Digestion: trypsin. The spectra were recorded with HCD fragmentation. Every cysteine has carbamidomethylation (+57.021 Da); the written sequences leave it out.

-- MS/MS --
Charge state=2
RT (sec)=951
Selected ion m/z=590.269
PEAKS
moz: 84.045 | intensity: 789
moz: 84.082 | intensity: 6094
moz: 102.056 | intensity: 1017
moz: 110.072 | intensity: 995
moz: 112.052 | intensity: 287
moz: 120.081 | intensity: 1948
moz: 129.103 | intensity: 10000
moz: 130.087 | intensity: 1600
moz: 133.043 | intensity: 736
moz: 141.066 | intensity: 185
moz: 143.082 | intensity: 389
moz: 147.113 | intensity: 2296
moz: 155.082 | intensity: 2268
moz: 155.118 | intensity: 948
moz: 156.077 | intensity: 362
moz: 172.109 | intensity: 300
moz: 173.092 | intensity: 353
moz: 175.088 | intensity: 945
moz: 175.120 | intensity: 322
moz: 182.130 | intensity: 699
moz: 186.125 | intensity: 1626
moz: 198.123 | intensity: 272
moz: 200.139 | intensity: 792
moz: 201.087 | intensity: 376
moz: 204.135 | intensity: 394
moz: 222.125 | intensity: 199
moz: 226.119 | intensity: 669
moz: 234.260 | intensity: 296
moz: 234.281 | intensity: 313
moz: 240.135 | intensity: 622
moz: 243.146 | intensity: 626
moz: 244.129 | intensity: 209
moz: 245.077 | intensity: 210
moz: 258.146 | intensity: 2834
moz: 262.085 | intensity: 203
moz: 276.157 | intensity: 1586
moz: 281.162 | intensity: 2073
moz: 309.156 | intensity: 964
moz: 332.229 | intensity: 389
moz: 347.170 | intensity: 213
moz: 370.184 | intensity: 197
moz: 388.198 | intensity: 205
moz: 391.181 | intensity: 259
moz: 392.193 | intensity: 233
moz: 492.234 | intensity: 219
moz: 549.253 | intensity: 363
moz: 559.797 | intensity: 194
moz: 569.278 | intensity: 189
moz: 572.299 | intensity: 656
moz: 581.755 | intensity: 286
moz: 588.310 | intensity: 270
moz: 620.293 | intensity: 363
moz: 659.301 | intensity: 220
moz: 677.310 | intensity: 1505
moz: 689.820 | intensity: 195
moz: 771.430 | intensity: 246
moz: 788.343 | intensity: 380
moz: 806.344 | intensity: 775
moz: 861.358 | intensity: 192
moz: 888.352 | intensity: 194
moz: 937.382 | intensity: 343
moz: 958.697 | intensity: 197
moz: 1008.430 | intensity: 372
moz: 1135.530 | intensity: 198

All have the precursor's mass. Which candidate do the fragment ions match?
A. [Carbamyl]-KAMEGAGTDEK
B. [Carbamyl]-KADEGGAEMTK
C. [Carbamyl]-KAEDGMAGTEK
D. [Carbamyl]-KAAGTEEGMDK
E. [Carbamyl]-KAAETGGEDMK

Candidate A, [Carbamyl]-KAMEGAGTDEK. Matched b and y ions by option: 12 for A, 6 for B, 7 for C, 5 for D and 5 for E.

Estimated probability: 99%
Assignments: imm E-H2O = 84.045, imm K-NH3 = 84.082, imm E = 102.056, y1-H2O = 129.103, y1-NH3 = 130.087, y1 = 147.113, b1 = 172.109, b2-NH3 = 226.119, b2 = 243.146, y2-H2O = 258.146, y2 = 276.157, y3 = 391.181, y4 = 492.234, y5 = 549.253, precursor-NH3(2+) = 581.755, y6 = 620.293, y7-H2O = 659.301, y7 = 677.310, y8-H2O = 788.343, y8 = 806.344, y9 = 937.382, y10 = 1008.430